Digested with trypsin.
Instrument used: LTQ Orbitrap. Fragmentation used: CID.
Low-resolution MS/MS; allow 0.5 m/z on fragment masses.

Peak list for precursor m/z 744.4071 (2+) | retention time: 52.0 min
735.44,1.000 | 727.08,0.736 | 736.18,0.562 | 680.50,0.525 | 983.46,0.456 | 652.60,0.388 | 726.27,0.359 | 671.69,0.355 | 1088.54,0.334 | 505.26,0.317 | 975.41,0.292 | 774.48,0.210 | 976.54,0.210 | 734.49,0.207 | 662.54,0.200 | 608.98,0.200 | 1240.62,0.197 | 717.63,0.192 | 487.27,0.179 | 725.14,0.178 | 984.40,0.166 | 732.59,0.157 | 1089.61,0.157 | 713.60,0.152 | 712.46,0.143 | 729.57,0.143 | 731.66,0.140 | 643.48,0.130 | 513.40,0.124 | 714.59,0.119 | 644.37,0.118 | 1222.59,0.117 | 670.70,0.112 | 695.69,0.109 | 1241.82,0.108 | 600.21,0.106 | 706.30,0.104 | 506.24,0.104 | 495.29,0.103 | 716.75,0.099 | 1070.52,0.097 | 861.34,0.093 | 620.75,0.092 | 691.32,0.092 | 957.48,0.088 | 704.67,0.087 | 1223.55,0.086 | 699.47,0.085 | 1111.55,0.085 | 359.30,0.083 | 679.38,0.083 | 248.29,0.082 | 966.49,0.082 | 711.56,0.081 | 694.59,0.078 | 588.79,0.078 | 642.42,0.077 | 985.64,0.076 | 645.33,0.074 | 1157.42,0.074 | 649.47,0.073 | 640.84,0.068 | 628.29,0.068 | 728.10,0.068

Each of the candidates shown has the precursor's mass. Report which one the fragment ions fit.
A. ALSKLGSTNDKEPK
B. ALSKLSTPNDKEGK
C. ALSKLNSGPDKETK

Result: C, ALSKLNSGPDKETK. Number of matched b and y ions: 6 for A, 8 for B and 16 for C.

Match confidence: 99%
Matched peaks: y4-H2O (487.27), b5-H2O (495.29), y4 (505.26), y4 isotope (506.24), b5 (513.40), y11 2+ (608.98), y12 2+ (652.60), p-H2O 2+ (735.44), p-NH3 2+ (736.18), y7 (774.48), y8 (861.34), y9-H2O (957.48), b10-NH3 (966.49), y9 (975.41), y9 isotope (976.54), b10 (983.46), b10 isotope (984.40), y10-H2O (1070.52), y10 (1088.54), y10 isotope (1089.61), b11 (1111.55), b12-H2O (1222.59), b12-H2O isotope (1223.55), b12 (1240.62), b12 isotope (1241.82)